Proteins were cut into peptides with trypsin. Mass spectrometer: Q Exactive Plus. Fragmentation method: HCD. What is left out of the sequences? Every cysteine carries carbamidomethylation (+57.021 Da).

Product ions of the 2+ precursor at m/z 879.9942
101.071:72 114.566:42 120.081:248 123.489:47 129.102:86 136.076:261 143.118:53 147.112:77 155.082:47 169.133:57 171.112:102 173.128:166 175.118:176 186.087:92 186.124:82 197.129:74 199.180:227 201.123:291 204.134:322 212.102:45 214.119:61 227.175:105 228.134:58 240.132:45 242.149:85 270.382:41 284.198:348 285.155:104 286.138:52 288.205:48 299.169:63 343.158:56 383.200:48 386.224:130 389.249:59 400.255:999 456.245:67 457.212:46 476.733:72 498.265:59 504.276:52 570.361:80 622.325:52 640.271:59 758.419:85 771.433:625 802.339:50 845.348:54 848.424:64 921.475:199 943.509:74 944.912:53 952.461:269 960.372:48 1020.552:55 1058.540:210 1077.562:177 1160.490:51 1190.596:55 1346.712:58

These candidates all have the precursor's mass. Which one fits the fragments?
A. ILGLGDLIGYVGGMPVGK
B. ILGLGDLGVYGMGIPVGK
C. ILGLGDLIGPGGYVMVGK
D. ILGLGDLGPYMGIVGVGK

Answer: B
Match counts for b and y ions: 6 for A, 10 for B, 5 for C and 6 for D.

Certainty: confident, 99%
Matched peaks:
  147.112 y(1)
  204.134 y(2)
  400.255 y(4)
  570.361 y(6)
  758.419 y(8)
  921.475 y(9)
  1020.552 y(10)
  1077.562 y(11)
  227.175 b(2)
  284.198 b(3)
  129.102 y(1)-H2O
  186.124 y(2)-H2O
  199.180 a(2)
  228.134 internal-GLG
  286.138 internal-LGD
  343.158 internal-GLGD
  136.076 imm(Y)